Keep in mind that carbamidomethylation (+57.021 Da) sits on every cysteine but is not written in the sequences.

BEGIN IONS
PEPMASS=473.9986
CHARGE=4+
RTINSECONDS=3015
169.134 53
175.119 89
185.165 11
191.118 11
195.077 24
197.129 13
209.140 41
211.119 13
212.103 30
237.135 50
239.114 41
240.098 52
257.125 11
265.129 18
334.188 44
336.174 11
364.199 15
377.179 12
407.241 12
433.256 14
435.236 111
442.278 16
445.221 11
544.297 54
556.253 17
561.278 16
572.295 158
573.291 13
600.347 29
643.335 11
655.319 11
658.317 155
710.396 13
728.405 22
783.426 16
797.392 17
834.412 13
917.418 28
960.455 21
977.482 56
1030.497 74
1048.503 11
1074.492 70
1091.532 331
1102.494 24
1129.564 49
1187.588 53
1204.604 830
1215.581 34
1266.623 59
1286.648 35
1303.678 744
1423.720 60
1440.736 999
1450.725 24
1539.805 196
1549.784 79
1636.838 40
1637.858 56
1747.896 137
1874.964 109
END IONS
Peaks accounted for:
* 175.119 = y1 +R
* 377.179 = y3 +SD
* 658.317 = y6 +PSP
* 977.482 = y8 +YR
* 1091.532 = y9 +N
* 1204.604 = y10 +L
* 1303.678 = y11 +V
* 435.236 = y11^3
* 1440.736 = y12 +H
* 1539.805 = y13 +V
* 257.125 = b2 +QQ
* 797.392 = y7-NH3
* 960.455 = y8-NH3
* 1074.492 = y9-NH3
* 1187.588 = y10-NH3
* 1286.648 = y11-NH3
* 643.335 = y11-H2O^2
* 1423.720 = y12-NH3
* 1747.896 = y15-NH3
* 239.114 = b2-H2O
* 240.098 = b2-NH3
* 572.295 = b5-H2O
* 169.134 = int. PV-CO
* 197.129 = int. PV
* 209.140 = int. VH-CO
* 237.135 = int. VH
* 334.188 = int. PVH
* 433.256 = int. PVHV
Candidates:
1) QQPVHVLNYRPSPSDR [high, 99%]
Chemical formula: C82H129N27O25; Matched intensity: 82%; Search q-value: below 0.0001; Protein match: Uncharacterized protein (g.15095, A0A1B6FW22); Precursor neutral mass: 1891.965 Da; Residues the ladder does not order: Y9-R10, P11-P13, S14-D15

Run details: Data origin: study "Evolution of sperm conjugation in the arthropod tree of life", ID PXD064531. Experimental condition: organism: Cuerna striata; material: spermatostyles (pooled from several males); extract: SDS-PAGE gel slice, in-gel tryptic digest; fraction: gel slice 4. Cleaved with trypsin. Run on Orbitrap Fusion Lumos.